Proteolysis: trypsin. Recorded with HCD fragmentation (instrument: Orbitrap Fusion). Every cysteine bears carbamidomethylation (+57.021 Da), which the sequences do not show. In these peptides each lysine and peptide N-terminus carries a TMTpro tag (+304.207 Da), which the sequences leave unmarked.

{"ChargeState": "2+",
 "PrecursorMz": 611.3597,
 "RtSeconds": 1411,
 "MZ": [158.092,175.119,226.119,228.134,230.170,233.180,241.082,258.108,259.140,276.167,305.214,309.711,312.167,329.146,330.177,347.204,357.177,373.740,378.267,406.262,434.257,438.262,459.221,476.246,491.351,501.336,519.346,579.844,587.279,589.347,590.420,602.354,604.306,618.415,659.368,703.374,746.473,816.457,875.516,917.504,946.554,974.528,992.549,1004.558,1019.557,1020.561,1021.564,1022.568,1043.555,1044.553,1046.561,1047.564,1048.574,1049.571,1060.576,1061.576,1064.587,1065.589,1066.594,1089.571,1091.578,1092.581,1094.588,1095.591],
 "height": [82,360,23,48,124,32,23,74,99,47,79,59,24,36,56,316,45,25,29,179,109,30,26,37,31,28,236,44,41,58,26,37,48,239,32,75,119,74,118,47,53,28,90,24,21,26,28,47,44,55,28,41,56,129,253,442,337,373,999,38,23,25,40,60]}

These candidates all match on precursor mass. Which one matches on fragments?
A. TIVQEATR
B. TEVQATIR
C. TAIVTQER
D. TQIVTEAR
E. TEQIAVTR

A; TIVQEATR.

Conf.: very high
Assignments:
175.12 y1
276.17 y2
347.20 y3
476.25 y4
604.31 y5
703.37 y6
816.46 y7
406.26 b1
519.35 b2
618.42 b3
746.47 b4
875.52 b5
946.55 b6
158.09 y1-NH3
259.14 y2-NH3
330.18 y3-NH3
459.22 y4-NH3
587.28 y5-NH3
501.34 b2-H2O
378.27 a1
491.35 a2
590.42 a3
602.35 p-H2O(2+)
329.15 internal-QEA
357.18 internal-VQE
305.21 intact tag